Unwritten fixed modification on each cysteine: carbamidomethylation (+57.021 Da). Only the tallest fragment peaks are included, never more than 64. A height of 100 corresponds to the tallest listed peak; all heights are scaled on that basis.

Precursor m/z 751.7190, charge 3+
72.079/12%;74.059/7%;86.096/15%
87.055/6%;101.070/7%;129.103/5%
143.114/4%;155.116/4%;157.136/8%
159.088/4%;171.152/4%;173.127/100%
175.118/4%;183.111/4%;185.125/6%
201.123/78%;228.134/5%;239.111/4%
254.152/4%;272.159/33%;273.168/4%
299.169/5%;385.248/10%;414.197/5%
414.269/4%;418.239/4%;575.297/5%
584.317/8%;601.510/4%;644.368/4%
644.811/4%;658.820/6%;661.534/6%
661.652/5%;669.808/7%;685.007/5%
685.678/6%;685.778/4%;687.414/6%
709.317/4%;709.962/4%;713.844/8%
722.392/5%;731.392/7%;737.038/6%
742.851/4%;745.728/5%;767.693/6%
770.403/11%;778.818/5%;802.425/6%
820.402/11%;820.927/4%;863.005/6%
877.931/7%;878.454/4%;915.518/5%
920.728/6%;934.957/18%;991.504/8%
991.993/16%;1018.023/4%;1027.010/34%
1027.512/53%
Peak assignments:
175.12,y1 +R
418.24,y4 +SGV
687.41,y7 +GVI
915.52,y9 +ID
584.32,y11 2+ +HD
820.40,y15 2+
877.93,y16 2+ +D
934.96,y17 2+ +N
991.50,y18 2+ +L
1027.01,y19 2+ +A
685.01,y19 3+
201.12,b2 +TV
272.16,b3 +A
385.25,b4 +L
669.81,b12 2+
575.30,y11-H2O 2+
1018.02,y19-H2O 2+
183.11,b2-H2O
254.15,b3-H2O
74.06,a1
173.13,a2
745.73,p-H2O 3+
228.13,internal LN
299.17,internal ALN
414.20,internal ALND
72.08,imm. V
86.10,imm. L/I
87.06,imm. N
1027.51,y19 2+ iso1
Best candidate: TVALNDTLEEHDIDGVISGVR, 99%
PTMs: none
Calculated mass: 2252.1285 Da
Error: +3.0 ppm
Cleavages seen: 10 of 20
Species: Haloferax mediterranei

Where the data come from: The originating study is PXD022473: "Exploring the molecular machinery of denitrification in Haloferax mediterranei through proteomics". The sample originates from Haloferax mediterranei ATCC 33500. The study characterises the membrane proteome of the haloarchaeon Haloferax mediterranei grown anaerobically with nitrate (denitrifying conditions). Membranes were solubilised with Triton X-100 into micelles, which were enriched for denitrification enzymes by two anion-exchange chromatography steps, and the crude extract and eluates were analysed by LC-MS/MS. Conditions of this sample: strain: R-4 (ATCC 33500); material: membrane fraction (detergent micelles); genotype: wild type; treatment: anaerobic with 50 mM nitrate (denitrifying); time: 6 days anaerobic incubation; medium: 20% salt water with 0.5% yeast extract; extract: Triton X-100 solubilised membrane proteins; method: reversed-phase peptide LC, positive ESI QTOF, Auto MS/MS. The proteins had been digested by trypsin. Acquired with CID fragmentation.